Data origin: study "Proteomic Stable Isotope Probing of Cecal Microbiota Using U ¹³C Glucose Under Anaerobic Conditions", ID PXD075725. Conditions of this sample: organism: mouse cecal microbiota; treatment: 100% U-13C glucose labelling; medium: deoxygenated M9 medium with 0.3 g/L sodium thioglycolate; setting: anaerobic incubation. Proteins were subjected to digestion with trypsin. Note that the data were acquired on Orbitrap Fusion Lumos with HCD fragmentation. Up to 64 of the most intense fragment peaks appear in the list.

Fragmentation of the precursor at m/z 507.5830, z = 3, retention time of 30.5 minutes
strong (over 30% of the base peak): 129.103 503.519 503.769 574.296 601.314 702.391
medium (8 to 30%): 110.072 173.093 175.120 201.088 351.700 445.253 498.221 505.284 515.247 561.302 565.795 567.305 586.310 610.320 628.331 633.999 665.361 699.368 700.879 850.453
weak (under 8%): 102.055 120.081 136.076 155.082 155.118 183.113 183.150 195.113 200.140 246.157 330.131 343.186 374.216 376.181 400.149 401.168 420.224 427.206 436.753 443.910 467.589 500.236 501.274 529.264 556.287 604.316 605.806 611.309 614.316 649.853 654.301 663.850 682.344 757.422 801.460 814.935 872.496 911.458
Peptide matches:
1. MMHPILEELHDR 90%
Modifications: none
Elemental formula: C65H105N19O19S2
Share of listed intensity explained: 12%
Bonds covered: 5 of 11
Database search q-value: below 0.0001
Observed mass: 1519.727 Da
Order not shown by the fragments: P4-I5, L6-L9, H10-D11
Explained peaks: imm E 102.055, imm H 110.072, y1 175.120, b3 400.149, y10+++ 420.224, y3 427.206, y8-H2O++ 503.769, y9++ 561.302, y7 911.458